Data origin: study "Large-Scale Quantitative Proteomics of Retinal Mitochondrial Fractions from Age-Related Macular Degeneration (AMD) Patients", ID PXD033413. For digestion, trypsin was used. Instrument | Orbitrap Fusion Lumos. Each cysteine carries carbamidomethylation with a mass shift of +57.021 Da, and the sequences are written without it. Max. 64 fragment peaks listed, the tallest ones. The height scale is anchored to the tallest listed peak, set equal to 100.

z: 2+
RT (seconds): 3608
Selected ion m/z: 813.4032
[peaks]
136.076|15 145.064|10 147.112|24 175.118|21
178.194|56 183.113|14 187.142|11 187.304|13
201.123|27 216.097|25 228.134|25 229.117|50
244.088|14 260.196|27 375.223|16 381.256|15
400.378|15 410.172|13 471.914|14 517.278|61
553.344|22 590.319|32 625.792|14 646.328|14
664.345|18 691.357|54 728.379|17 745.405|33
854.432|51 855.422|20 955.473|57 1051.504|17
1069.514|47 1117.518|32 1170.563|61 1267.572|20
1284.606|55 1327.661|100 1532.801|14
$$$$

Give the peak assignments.
immonium Y = 136.076, y1 = 147.112, a2 = 201.123, int NT = 216.097, int IN = 228.134, b2 = 229.117, y2 = 260.196, y3 = 375.223, y5 = 590.319, y6 = 691.357, y7 = 854.432, y8 = 955.473, y9-H2O = 1051.504, y9 = 1069.514, y10 = 1170.563, y11-NH3 = 1267.572, y11 = 1284.606

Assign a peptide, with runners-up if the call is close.
LDINTNTYTSQDLK (confident, 99%)